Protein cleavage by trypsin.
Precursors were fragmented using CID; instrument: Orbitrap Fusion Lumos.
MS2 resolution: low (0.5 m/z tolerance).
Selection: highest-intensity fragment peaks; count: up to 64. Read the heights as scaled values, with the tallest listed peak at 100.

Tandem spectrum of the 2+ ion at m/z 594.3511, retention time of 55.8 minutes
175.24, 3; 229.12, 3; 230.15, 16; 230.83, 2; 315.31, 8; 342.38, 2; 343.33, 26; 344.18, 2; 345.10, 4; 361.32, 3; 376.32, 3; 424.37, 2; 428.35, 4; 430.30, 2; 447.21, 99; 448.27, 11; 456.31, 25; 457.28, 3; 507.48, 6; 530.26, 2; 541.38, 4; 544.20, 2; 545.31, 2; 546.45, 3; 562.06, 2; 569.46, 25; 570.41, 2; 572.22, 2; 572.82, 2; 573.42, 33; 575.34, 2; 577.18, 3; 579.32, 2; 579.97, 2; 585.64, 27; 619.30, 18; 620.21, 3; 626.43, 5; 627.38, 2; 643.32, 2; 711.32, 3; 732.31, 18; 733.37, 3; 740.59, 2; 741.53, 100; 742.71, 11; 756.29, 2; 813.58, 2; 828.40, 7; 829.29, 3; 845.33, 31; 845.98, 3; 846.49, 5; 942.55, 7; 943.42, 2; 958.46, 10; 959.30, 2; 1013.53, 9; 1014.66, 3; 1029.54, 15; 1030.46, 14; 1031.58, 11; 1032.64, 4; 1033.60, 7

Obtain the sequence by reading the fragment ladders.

In neutral form, the 2+ precursor at m/z 594.3511 has a mass of 1186.688 Da.

The y ladder begins at 19.018 (water plus a proton) and is read from the C-terminus:
y1 175.24: +156.22 = R
y(n) 447.21: +271.97 = an unread stretch
y(n) 619.30: +172.09 = maybe A + T, or D + G; order not shown
y(n) 732.31: +113.01 = L/I
y(n) 845.33: +113.02 = L/I
From: last y ion; to: whole peptide (MH+); difference: 342.36 = L/I with the terminal +229.16

Reading from the N-terminal end, the b series starts at a proton (1.007):
b1 343.33: +342.32 = L/I with the terminal +229.16
b2 456.31: +112.98 = L/I
b3 569.46: +113.15 = L/I
b4 626.43: +56.97 = G
b5 741.53: +115.10 = D
b7 942.55: +201.02 = maybe N + S; order not shown
b8 1013.53: +70.98 = A
The whole peptide (MH+ - H2O) lies 156.15 above the last b ion, matching R

Reading, N- to C-terminus: [+229.1629]-LLLGD{201.02}AR (unresolved stretches are given as masses). Leu and Ile weigh the same, so both are written L.

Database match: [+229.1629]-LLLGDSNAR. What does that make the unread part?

- SN: calculated 201.075, observed 201.02
The whole peptide comes to 1186.687 Da, against 1186.688 measured.

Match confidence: secure
Marked peaks:
175.24 → y1
229.12 → y2-NH3
315.31 → a1
343.33 → b1
428.35 → a2
447.21 → y4
448.27 → y4 iso1
456.31 → b2
457.28 → b2 iso1
541.38 → a3
544.20 → y5-H2O
569.46 → b3
570.41 → b3 iso1
585.64 → precursor-H2O++
619.30 → y6
620.21 → y6 iso1
626.43 → b4
627.38 → b4 iso1
732.31 → y7
733.37 → y7 iso1
741.53 → b5
742.71 → b5 iso1
845.33 → y8
942.55 → b7
943.42 → b7 iso1
1013.53 → b8
1014.66 → b8 iso1